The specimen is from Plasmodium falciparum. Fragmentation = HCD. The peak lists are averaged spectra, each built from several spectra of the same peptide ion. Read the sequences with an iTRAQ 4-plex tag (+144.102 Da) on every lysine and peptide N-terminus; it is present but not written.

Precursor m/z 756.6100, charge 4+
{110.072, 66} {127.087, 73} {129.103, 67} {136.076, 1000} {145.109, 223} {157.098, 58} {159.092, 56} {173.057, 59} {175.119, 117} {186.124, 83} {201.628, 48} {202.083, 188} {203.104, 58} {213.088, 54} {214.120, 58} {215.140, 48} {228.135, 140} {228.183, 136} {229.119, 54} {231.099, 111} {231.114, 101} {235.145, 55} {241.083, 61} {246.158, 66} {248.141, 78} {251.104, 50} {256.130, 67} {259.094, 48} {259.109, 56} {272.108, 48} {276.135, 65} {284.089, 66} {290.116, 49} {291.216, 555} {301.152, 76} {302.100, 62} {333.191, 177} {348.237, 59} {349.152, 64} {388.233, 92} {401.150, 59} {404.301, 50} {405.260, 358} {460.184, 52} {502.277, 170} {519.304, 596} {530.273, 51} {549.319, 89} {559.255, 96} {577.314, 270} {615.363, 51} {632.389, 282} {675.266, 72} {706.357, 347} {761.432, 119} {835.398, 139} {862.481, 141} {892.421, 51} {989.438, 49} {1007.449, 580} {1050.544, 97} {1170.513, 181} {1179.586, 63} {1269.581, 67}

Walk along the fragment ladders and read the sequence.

The precursor's neutral mass is 3022.411 Da, given m/z 756.6100 and charge 4+.

y ions: C-terminus first, starting mass water plus a proton (19.018):
y1 291.216: +272.198 = K(+144.10)
y2 405.260: +114.044 = N
y3 519.304: +114.044 = N
y4 632.389: +113.085 = L/I
y5 761.432: +129.043 = E
y6 862.481: +101.049 = T
y8 1050.544: +188.063 = a gap consistent with G + M, or S + T
y9 1179.586: +129.042 = E
The gap from the last y ion to the whole peptide (MH+) is 1843.83, which corresponds to a stretch that the mass alone does not identify

Beginning at a proton (1.007), read the b ions from the N-terminus:
b1 246.158: +245.151 = T with the terminal +144.10
b2 333.191: +87.033 = S
b4 577.314: +244.123 = a gap consistent with F + P, or L/I + M
b5 706.357: +129.043 = E
b6 835.398: +129.041 = E
b7 892.421: +57.023 = G
b8 1007.449: +115.028 = D
b9 1170.513: +163.064 = Y
b10 1269.581: +99.068 = V

From b 1269.581, y 1179.586 and the neutral mass: 575.26 = a stretch that the mass alone does not identify

Together the steps give TS{244.123}EEGDYV{575.26}E{188.063}TELNNK, with each open stretch written as its mass. Mass does not tell L from I, so L stands for either.

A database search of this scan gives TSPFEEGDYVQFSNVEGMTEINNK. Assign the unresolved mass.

244.123 = PF (calculated 244.121)
575.26 = QFSNV (calculated 575.270)
188.063 = GM (calculated 188.062)
Whole peptide: calculated 3022.411 Da, measured 3022.411.

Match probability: 99%
Peaks accounted for: 136.076 -> immonium Y, 145.109 -> intact tag, 173.057 -> int GD, 186.124 -> int NV-CO, 202.083 -> int SN, 203.104 -> int TE-CO, 213.088 -> int TE-H2O, 214.120 -> int NV, 228.135 -> int VQ, 229.119 -> int VE, 231.099 -> int TE, 241.083 -> int EE-H2O, 246.158 -> b1+, 248.141 -> int QF-CO, 259.094 -> int EE, 272.108 -> int GMT-H2O, 276.135 -> int QF, 284.089 -> int EGD-H2O, 290.116 -> int GMT, 291.216 -> y1+, 301.152 -> int SNV, 302.100 -> int EGD, 333.191 -> b2+, 349.152 -> int FSN, 388.233 -> y2-NH3+, 405.260 -> y2+, 502.277 -> y3-NH3+, 519.304 -> y3+, 549.319 -> a4+, 577.314 -> b4+, 615.363 -> y4-NH3+, 632.389 -> y4+, 675.266 -> int PFEEGD, 706.357 -> b5+, 761.432 -> y5+, 835.398 -> b6+, 862.481 -> y6+, 892.421 -> b7+, 989.438 -> b8-H2O+, 1007.449 -> b8+, 1050.544 -> y8+, 1170.513 -> b9+, 1179.586 -> y9+, 1269.581 -> b10+